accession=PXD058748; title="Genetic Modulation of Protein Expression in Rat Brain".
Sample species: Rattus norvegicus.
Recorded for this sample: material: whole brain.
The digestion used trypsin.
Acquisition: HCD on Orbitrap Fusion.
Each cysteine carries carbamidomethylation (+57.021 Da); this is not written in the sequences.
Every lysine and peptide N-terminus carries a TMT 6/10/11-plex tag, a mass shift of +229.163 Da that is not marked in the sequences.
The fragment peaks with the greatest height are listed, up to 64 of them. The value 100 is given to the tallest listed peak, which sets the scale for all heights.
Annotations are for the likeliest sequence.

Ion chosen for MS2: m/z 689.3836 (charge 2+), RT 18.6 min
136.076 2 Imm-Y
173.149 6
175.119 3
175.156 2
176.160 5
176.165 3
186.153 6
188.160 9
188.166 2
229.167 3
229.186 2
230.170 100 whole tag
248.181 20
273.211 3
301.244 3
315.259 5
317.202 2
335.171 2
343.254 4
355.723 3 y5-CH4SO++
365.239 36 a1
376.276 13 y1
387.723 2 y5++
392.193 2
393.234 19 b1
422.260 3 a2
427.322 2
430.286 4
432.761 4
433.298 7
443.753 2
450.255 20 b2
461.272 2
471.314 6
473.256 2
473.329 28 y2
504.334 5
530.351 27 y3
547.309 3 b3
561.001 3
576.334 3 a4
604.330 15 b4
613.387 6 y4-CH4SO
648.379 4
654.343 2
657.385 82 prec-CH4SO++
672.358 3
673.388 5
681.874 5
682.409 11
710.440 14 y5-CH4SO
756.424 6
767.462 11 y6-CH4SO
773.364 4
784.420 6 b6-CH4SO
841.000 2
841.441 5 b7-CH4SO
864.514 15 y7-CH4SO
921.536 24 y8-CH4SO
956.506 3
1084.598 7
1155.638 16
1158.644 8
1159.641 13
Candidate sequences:
1. YGPGPM[Oxidation]GPK: 99%
Modifications: oxidation on M6; Chemical formula: C57[13C]8H102N12[15N]2O16S; Precursor error: -0.1 ppm; Explained intensity: 67%; Backbone bonds with an ion: 7 of 8; Protein match: Protein bassoon (Bsn, O88778); Position in protein: 3329-3337